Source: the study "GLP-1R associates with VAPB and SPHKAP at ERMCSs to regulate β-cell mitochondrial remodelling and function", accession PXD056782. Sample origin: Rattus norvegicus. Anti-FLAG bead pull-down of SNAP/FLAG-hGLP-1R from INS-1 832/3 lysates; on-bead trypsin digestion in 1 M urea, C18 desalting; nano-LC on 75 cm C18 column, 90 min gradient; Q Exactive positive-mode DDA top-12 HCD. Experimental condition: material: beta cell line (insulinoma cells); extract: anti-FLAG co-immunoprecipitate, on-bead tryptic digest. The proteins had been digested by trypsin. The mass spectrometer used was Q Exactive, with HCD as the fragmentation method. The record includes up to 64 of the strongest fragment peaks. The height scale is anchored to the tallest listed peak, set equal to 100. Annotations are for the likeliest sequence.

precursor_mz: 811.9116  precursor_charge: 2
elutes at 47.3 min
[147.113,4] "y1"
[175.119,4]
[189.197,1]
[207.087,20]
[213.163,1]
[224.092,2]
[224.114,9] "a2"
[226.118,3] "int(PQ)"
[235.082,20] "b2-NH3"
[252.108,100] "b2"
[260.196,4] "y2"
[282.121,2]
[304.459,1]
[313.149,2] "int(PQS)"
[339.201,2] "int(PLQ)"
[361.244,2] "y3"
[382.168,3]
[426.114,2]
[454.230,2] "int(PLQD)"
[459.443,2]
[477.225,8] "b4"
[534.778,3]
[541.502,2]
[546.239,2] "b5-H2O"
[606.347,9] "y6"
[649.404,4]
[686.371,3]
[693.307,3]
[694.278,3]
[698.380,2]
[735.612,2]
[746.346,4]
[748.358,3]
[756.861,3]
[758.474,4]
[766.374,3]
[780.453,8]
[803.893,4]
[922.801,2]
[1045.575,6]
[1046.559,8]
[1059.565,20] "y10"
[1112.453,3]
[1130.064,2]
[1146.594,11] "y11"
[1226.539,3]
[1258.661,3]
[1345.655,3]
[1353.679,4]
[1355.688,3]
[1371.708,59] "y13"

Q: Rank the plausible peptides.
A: {"HNPQSPLQDSSATLK": "99%"}